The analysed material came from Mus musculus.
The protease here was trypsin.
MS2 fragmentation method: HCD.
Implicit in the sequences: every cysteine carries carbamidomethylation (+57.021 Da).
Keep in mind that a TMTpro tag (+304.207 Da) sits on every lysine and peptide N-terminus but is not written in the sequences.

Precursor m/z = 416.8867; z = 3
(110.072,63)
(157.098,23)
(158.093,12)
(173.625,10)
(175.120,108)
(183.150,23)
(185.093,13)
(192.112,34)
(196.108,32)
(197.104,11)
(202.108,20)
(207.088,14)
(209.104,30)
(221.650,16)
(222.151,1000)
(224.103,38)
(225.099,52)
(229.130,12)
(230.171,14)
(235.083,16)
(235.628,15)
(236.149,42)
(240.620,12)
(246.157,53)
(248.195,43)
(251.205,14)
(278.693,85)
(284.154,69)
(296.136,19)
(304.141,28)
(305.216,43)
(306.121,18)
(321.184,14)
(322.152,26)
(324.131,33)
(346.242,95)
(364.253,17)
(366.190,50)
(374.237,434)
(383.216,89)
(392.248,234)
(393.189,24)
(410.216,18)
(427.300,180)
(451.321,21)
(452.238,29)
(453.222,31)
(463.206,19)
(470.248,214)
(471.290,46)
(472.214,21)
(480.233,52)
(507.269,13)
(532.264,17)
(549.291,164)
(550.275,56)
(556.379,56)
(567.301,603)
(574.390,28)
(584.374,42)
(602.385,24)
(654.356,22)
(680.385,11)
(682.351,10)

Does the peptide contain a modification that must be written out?
Yes, modified as follows: phosphorylation on S1.

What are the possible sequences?
S[Phospho]PLPSHAR (prob. 99%)

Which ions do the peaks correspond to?
110.07 [imm(H)]; 158.09 [y1-NH3]; 175.12 [y1]; 192.11 [y3²⁺]; 229.13 [y2-NH3]; 235.63 [y4²⁺]; 246.16 [y2]; 284.15 [y5²⁺]; 296.14 [internal SHA]; 304.14 [internal PSH-H2O]; 305.22 [whole tag]; 322.15 [internal PSH]; 366.19 [y3-NH3]; 383.22 [y3]; 393.19 [internal PSHA]; 452.24 [y4-H2O]; 453.22 [y4-NH3]; 470.25 [y4]; 471.29 [b2-H3PO4]; 472.21 [b1]; 549.29 [y5-H2O]; 550.28 [y5-NH3]; 567.30 [y5]; 584.37 [b3-H3PO4]; 654.36 [a3]; 680.39 [y6]; 682.35 [b3]